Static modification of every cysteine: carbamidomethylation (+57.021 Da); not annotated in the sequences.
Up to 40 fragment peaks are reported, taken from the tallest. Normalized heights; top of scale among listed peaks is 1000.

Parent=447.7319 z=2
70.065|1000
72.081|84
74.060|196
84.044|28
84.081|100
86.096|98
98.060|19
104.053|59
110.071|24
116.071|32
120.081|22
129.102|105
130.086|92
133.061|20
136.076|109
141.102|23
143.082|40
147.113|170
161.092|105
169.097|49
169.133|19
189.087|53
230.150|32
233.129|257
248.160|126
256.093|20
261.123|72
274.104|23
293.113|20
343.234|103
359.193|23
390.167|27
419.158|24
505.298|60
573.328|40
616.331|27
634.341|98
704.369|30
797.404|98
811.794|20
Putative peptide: PYEGSITK (prob. 0.99)
Formula: C40H63N9O14
Precursor mass error: -0.2 ppm
Explained intensity: 81%
Bond coverage: 5 of 7
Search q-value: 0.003
Measured neutral mass: 893.449 Da
Explained peaks: 147.113: y1, 248.160: y2, 505.298: y5, 634.341: y6, 797.404: y7, 261.123: b2, 390.167: b3, 129.102: y1-H2O, 130.086: y1-NH3, 230.150: y2-H2O, 343.234: y3-H2O, 616.331: y6-H2O, 233.129: a2, 256.093: int EGS-H2O, 274.104: int EGS, 293.113: int YE, 359.193: int GSIT, 70.065: immonium P, 74.060: immonium T, 84.044: immonium E-H2O, 84.081: immonium K-NH3, 86.096: immonium L/I, 136.076: immonium Y

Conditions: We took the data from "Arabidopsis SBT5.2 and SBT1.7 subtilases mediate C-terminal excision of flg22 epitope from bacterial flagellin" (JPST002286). Recorded for this sample: organism: Arabidopsis thaliana; strain: Columbia; material: leaf apoplastic fluid; genotype: wild type; extract: Lys-C/trypsin digest. The protease used was trypsin. Note that the data were acquired on Q Exactive with HCD fragmentation.